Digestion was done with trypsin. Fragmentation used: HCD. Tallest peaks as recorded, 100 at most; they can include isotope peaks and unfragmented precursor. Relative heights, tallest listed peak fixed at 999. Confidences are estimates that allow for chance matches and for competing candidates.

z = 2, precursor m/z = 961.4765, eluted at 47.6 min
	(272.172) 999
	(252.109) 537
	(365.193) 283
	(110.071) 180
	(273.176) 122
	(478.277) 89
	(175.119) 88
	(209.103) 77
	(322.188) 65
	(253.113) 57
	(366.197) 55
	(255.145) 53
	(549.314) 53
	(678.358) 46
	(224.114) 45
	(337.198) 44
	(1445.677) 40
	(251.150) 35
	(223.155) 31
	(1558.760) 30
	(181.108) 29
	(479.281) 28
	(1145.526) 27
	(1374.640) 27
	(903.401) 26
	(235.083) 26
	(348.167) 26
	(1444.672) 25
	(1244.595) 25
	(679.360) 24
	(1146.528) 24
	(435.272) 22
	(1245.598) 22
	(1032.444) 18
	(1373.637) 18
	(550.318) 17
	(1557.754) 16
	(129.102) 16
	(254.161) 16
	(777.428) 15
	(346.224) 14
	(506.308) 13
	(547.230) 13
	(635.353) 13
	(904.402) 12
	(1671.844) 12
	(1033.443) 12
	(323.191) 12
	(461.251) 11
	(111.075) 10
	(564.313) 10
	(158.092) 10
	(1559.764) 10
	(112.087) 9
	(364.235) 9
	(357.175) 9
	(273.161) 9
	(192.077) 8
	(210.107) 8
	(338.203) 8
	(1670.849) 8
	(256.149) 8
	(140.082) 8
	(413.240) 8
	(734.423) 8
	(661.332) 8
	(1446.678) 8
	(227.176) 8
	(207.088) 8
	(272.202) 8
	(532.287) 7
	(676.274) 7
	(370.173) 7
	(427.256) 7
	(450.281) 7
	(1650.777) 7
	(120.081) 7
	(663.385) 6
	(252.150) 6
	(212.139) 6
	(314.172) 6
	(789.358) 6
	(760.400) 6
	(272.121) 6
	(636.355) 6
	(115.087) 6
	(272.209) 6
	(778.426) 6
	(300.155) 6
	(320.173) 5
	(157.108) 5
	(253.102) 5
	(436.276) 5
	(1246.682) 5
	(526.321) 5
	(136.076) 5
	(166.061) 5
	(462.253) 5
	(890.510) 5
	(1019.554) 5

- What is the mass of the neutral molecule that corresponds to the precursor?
  In daltons, 1920.938, from (m/z − 1.00728) × 2.

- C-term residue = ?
  R (arginine).

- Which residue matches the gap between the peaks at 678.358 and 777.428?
  Gap 99.070: valine (V), residue mass 99.068.

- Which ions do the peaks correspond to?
  y1+ at 175.119, y2+ at 272.172, y4+ at 547.230, y5+ at 676.274, y6+ at 789.358, y7+ at 903.401, y8+ at 1032.444, y9+ at 1145.526, y10+ at 1244.595, y11+ at 1373.637, y12+ at 1444.672, y13+ at 1557.754, y14+ at 1670.849, b2+ at 252.109, b3+ at 365.193, b4+ at 478.277, b5+ at 549.314, b6+ at 678.358, b7+ at 777.428, b8+ at 890.510, b9+ at 1019.554, b11+ at 1246.682, b14+ at 1650.777, y1-H2O+ at 157.108, y1-NH3+ at 158.092, y2-H2O+ at 254.161, y2-NH3+ at 255.145, y3-NH3+ at 370.173, a2+ at 224.114, a3+ at 337.198, a4+ at 450.281, internal HL-CO at 223.155, internal LL at 227.176, internal HL at 251.150, internal AEV at 300.155, internal LAE at 314.172, internal IEN at 357.175, internal HLL at 364.235, internal LAEV at 413.240, internal LLAE at 427.256, internal HLLA at 435.272, imm H at 110.071, imm R-NH3 at 112.087, imm H isotope at 111.075, b2+ isotope at 253.113, y2-NH3+ isotope at 256.149, a3+ isotope at 338.203, b3+ isotope at 366.197, internal HLLA isotope at 436.276, b4+ isotope at 479.281, b5+ isotope at 550.318, b6+ isotope at 679.360, b7+ isotope at 778.426, y7+ isotope at 904.402, y8+ isotope at 1033.443, y9+ isotope at 1146.528, y10+ isotope at 1245.598, y11+ isotope at 1374.640, y12+ isotope at 1445.677, y12+ 2nd isotope at 1446.678, y13+ isotope at 1558.760, y13+ 2nd isotope at 1559.764, y14+ isotope at 1671.844

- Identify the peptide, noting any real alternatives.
  #1 [+43.0058]-AHLLAEVIENLEC[+57.0215]DPR: 0.99

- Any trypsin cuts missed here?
  None present.

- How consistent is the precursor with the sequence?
  That is an error of +1.1 ppm, since the calculated m/z is 961.4755.

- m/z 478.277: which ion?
  m/z 478.277 represents b4+, namely the first 4 residues (AHLL), charge 1+.